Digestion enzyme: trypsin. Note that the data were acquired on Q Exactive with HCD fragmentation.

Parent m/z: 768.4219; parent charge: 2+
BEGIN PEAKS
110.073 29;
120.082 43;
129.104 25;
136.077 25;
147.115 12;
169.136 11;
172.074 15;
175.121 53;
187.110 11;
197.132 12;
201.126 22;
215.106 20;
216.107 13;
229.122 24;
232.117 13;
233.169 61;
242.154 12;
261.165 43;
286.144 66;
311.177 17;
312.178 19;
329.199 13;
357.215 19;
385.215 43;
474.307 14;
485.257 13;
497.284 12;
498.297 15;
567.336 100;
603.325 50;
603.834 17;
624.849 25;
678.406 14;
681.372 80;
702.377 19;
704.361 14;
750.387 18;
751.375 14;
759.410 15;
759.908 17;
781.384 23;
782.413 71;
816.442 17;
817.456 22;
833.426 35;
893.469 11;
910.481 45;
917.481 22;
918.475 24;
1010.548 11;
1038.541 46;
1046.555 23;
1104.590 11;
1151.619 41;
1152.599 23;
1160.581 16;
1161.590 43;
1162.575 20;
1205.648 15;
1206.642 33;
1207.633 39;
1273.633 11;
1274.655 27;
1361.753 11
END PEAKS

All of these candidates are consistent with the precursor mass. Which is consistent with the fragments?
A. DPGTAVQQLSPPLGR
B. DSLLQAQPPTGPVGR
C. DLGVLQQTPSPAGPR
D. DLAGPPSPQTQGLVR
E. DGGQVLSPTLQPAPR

Best fit: C
Totals of matched b and y ions: 2 for A, 1 for B, 13 for C, 2 for D and 1 for E.

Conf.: secure
Annotation: 175.121: y_1 | 201.126: a_2 | 229.122: b_2 | 286.144: b_3 | 329.199: y_3 | 357.215: a_4 | 385.215: b_4 | 497.284: y_5 | 498.297: b_5 | 681.372: y_7 | 702.377: y_14-17^2+ | 759.410: prec-18^2+ | 759.908: prec-17^2+ | 782.413: y_8 | 893.469: y_9-17 | 910.481: y_9 | 1038.541: y_10 | 1151.619: y_11 | 1207.633: b_12